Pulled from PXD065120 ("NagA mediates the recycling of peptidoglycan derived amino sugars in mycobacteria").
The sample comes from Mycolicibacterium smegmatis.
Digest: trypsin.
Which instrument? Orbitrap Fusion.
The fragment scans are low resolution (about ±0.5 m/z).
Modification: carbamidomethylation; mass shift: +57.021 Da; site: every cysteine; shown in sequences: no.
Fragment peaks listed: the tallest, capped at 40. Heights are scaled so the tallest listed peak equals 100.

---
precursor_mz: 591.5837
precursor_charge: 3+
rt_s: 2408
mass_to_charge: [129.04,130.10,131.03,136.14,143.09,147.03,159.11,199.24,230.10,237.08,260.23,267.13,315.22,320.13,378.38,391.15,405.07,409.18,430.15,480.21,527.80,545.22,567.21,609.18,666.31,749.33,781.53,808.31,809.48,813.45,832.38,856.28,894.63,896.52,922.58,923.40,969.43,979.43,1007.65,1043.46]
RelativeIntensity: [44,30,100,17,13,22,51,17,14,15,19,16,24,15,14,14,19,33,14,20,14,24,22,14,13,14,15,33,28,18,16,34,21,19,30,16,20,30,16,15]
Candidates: {"SAAAEHVFFGM(ox)DDM(ox)GR": "very strong"}
PTMs: oxidation on M11 and oxidation on M14 | From protein: Phospho-2-dehydro-3-deoxyheptonate aldolase (MSMEI_2729, I7G0N8) | Taxon: Mycolicibacterium smegmatis | Precursor neutral mass: 1771.729 Da | Order taken from the database: S1-A2, A4-E5, F8-M11, D12-R16
Fragment annotation: a2 at 131.03 | b2 at 159.11 | b3 at 230.10 | b5 at 430.15 | b6 at 567.21 | y5 at 609.18 | b7 at 666.31 | y14++ at 808.31 | b8 or y7 at 813.45